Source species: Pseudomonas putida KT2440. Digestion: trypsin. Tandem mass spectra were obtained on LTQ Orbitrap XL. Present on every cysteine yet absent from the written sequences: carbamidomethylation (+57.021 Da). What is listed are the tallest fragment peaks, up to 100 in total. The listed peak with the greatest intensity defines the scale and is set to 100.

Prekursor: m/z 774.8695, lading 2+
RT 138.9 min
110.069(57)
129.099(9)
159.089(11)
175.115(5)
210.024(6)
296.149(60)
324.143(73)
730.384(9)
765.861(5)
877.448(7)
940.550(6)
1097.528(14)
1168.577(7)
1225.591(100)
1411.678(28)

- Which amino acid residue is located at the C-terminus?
  R, arginine.

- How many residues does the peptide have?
  14 amino acid residues.

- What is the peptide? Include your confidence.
  HWGAGYFAINEAGR
Estimated probability: 0.90

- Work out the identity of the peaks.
  1225.591 -> y12, 324.143 -> b2, 296.149 -> a2, 110.069 -> imm H, 1411.678 -> y13, 1097.528 -> y10, 159.089 -> imm W, 730.384 -> y7, 877.448 -> y8, 1168.577 -> y11, 765.861 -> p-H2O²⁺

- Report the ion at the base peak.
  Assignment for m/z 1225.591: y12, i.e. the last 12 residues (GAGYFAINEAGR), charge 1+.